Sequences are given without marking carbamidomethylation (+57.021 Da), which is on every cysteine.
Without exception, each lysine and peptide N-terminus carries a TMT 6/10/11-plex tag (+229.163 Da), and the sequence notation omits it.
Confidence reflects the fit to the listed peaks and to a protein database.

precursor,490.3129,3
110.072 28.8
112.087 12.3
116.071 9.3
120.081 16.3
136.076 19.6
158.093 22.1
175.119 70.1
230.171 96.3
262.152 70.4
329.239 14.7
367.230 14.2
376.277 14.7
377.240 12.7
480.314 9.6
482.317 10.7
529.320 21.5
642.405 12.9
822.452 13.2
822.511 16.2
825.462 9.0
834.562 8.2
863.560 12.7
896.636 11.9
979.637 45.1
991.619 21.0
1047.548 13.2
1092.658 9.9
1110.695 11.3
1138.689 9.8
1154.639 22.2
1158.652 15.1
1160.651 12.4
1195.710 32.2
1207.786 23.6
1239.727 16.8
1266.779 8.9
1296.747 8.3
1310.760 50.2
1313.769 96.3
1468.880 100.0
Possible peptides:
  VLPKVPDSR | 98%
Modified residues: only the fixed ones
Molecular formula: C61[13C]8H119N15[15N]2O17
Monoisotopic mass: 1467.9179 Da
Mass error: -0.7 ppm
Explained intensity: 31%
Backbone bonds with an ion: 4 of 8
Observed mass: 1467.917 Da
Residues the ladder does not order: L2-K4, V5-D7
Peaks accounted for:
R-NH3 immonium	112.087
y1-NH3	158.093
y1	175.119
whole tag	230.171
y2	262.152
b1	329.239
b4	896.636
b7	1207.786

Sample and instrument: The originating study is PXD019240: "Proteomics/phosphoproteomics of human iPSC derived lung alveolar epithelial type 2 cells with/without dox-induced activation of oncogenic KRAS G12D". Sample organism: Homo sapiens. Proteins were cut into peptides with trypsin. Data acquired on Q Exactive HF-X. Multiply charged fragments may be listed at their singly charged m/z, since the data were charge-deconvoluted.